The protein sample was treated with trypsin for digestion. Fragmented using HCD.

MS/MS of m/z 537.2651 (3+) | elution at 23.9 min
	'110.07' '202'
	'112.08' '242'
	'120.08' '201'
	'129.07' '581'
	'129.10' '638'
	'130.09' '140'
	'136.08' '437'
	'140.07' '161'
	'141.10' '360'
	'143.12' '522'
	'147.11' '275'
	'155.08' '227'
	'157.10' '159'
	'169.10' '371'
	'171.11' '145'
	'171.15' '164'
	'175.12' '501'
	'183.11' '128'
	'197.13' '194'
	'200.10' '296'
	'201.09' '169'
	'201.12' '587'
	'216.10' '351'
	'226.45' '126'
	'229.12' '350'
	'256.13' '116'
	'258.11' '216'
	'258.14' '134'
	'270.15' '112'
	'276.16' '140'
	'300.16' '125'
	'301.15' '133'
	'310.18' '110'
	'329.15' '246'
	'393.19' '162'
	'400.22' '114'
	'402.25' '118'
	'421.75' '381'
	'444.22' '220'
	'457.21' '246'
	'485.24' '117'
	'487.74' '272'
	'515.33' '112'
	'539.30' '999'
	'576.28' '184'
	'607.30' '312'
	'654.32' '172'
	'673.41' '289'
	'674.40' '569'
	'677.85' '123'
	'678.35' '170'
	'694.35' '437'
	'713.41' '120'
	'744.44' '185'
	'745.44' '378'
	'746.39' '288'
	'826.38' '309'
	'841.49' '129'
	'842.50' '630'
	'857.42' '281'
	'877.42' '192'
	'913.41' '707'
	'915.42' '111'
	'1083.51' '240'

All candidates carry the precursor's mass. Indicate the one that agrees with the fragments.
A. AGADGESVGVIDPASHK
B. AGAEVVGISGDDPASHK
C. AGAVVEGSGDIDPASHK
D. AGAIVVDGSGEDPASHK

B fits best. Compare the matched b and y ions: 6 for A, 11 for B, 7 for C and 6 for D.

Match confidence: secure, 99%
Fragment ions: 147.11 y1 +K, 539.30 y5, 270.15 y5^2, 654.32 y6 +D, 826.38 y8 +GD, 913.41 y9 +S, 457.21 y9^2, 1083.51 y11 +GI, 129.07 b2 +AG, 200.10 b3 +A, 329.15 b4 +E, 129.10 y1-18, 130.09 y1-17, 301.15 a4, 256.13 int. PAS, 258.11 int. GAE, 258.14 int. GIS, 300.16 int. AEV, 393.19 int. PASH, 110.07 immonium H